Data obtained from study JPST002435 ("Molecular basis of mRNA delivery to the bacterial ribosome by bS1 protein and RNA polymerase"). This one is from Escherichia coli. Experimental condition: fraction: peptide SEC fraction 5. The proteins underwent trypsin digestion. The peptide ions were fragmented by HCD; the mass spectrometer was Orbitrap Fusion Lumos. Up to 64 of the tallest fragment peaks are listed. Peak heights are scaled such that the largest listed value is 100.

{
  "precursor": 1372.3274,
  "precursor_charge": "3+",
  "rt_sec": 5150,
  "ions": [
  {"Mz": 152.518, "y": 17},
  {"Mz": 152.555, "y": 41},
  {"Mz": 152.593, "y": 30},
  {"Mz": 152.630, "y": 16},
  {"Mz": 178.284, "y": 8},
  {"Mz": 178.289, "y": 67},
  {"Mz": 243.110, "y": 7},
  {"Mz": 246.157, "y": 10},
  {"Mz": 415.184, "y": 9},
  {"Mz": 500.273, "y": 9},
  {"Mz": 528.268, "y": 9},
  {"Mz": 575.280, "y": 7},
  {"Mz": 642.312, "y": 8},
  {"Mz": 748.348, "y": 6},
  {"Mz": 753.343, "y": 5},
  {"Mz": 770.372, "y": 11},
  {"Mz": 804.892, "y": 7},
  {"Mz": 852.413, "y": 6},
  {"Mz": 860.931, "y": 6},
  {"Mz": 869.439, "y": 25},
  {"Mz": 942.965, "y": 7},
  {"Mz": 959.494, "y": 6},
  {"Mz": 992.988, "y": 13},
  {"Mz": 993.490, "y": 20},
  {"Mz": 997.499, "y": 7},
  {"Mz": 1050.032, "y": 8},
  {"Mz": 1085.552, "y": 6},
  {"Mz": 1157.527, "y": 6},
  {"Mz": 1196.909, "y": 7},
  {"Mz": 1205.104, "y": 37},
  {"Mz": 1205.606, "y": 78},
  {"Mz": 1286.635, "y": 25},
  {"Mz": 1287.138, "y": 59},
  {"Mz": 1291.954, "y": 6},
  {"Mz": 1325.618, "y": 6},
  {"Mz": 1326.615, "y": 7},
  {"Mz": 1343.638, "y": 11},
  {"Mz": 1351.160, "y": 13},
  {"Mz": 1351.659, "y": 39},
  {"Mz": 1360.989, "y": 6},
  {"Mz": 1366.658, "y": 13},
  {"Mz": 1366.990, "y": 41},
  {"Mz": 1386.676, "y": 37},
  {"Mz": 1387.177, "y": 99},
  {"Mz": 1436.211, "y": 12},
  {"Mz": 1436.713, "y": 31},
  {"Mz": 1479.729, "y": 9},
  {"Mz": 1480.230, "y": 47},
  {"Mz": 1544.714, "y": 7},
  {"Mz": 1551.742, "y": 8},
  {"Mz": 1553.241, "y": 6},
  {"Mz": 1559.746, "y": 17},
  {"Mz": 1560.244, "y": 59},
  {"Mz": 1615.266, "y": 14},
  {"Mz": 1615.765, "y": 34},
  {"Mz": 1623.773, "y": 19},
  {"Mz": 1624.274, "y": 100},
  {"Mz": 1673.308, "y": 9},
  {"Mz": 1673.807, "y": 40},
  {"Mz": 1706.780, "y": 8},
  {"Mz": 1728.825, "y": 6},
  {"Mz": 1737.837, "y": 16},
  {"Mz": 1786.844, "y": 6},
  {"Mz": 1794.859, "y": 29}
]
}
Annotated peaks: 246.157 is y2 +AR | 575.280 is y5 +AEE | 959.494 is y8 +RVE | 860.931 is y14^2 | 992.988 is y16^2 +TY | 1205.104 is y20^2 | 1286.635 is y21^2 +Y | 1351.160 is y22^2 +E | 1386.676 is y23^2 +A | 1436.211 is y24^2 +V | 1479.729 is y25^2 +S | 1559.746 is y26^2 +C(cam) | 1623.773 is y27^2 +Q | 1673.308 is y28^2 +V | 415.184 is b4 | 528.268 is b5 +I | 642.312 is b6 +N | 770.372 is b7 +Q | 869.439 is b8 +V | 997.499 is b9 +Q | 1157.527 is b10 +C(cam) | 1343.638 is b12 +SV | 1706.780 is b15 +AEY | 1615.266 is y27-NH3^2 | 1728.825 is y29-NH3^2 | 753.343 is b7-NH3 | 852.413 is b8-NH3 | 1325.618 is b12-H2O | 1326.615 is b12-NH3 | 500.273 is a5 | 1366.658 is p-NH3^3 | 993.490 is y16^2+i | 1205.606 is y20^2+i | 1287.138 is y21^2+i | 1351.659 is y22^2+i | 1366.990 is p-NH3^3+i | 1387.177 is y23^2+i | 1436.713 is y24^2+i | 1560.244 is y26^2+i | 1615.765 is y27-NH3^2+i
Candidate sequences:
1. IEDGINQVQC(cam)SVAEYPE(me)AITYLLEQYDRVEAEEAR, probability 85%
Modifications: carbamidomethylation on C10 and methylation on E17
Chemical formula: C178H276N46O64S
Share of listed intensity explained: 63%
Backbone bonds with an ion: 17 of 34
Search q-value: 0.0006
From protein: RNA polymerase sigma factor RpoD (rpoD, P00579)
Organism: Escherichia coli